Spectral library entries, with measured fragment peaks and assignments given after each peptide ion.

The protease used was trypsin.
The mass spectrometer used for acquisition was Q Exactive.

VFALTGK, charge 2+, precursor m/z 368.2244
<peaks>
120.081=100 <imm. F>
129.102=20 <y1-H2O>
130.086=8 <y1-NH3>
136.076=13
147.113=17 <y1>
157.134=9
159.076=1 <int(TG)>
183.150=3
186.123=6 <y2-H2O>
187.108=2 <y2-NH3>
187.144=1 <int(LT-CO)>
191.118=6 <int(FA-CO)>
204.134=32 <y2>
205.102=3
207.113=1
211.144=2
215.139=2 <int(LT)>
219.114=12 <int(FA)>
219.149=32 <a2>
247.145=6 <b2>
249.160=4
261.157=2
286.177=3 <int(ALT)>
305.182=47 <y3>
312.191=1
318.184=1 <b3>
325.188=1
332.198=3 <int(FAL)>
400.255=3 <y4-H2O>
418.266=12 <y4>
458.296=2
471.294=3 <y5-H2O>
489.303=24 <y5>
495.315=5
537.313=1
573.336=6
618.360=1 <y6-H2O>
636.373=13 <y6>
</peaks>
Confidence in the match: 99%